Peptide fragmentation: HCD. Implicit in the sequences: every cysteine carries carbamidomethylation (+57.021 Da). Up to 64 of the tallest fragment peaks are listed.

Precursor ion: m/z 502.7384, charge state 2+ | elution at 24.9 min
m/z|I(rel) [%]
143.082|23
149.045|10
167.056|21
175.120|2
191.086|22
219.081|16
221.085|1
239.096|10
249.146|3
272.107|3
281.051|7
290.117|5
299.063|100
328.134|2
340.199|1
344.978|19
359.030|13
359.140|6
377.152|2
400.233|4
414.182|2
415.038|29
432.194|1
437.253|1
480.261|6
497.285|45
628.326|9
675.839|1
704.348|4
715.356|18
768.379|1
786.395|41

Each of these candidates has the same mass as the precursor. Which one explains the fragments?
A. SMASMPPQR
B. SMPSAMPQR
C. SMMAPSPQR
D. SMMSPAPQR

Answer A: SMASMPPQR. b and y ions matched to peaks: 10 for A, 4 for B, 4 for C and 4 for D.

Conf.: 99%
Peak identities:
* 175.12 = y1
* 191.09 = a2
* 219.08 = b2
* 249.15 = y4(2+)
* 272.11 = b3-H2O
* 290.12 = b3
* 359.14 = b4-H2O
* 377.15 = b4
* 400.23 = y3
* 480.26 = y4-NH3
* 497.29 = y4
* 628.33 = y5
* 715.36 = y6
* 768.38 = y7-H2O
* 786.40 = y7